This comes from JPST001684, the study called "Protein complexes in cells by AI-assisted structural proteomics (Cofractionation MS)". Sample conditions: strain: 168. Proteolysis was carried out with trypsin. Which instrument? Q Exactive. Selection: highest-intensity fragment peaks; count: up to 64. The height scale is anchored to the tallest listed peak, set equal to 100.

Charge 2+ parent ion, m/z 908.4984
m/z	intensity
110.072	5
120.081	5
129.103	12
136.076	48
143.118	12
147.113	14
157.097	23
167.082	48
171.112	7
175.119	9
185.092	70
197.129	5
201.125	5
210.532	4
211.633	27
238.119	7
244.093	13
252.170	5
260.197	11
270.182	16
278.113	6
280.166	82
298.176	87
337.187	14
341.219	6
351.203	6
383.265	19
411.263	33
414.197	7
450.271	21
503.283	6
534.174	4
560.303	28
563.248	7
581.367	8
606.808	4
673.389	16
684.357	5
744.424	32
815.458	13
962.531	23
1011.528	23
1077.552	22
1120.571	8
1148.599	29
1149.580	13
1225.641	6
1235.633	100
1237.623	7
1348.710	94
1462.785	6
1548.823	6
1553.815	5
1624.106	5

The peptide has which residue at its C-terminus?
Lysine (K)

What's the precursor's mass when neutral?
The neutral mass is 1814.982 Da, from (m/z − 1.00728) × 2.

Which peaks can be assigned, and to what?
y1 at 147.113 | y2 at 260.197 | y4 at 503.283 | y5 at 560.303 | y6 at 673.389 | y7 at 744.424 | y8 at 815.458 | y9 at 962.531 | y10 at 1077.552 | y11 at 1148.599 | y12 at 1235.633 | y13 at 1348.710 | y15 at 1548.823 | b2 at 171.112 | b6 at 581.367 | y1-H2O at 129.103 | b4-H2O at 337.187 | b5-H2O at 450.271 | a2 at 143.118 | int PS-CO at 157.097 | int PS-H2O at 167.082 | int PS at 185.092 | int SI at 201.125 | int NE at 244.093 | int PSI-H2O at 280.166 | int PSI at 298.176 | int PSIL at 411.263 | int LGNE at 414.197 | imm F at 120.081

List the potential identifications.
  VAPSILSADFAALGNEIK [very high]

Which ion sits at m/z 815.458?
The peak at m/z 815.458 is assigned to y8, which represents the last 8 residues (AALGNEIK), charge 1+.

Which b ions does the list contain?
b2 and b6.

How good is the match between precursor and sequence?
From the calculated m/z, 908.4962, an error of +2.4 ppm follows.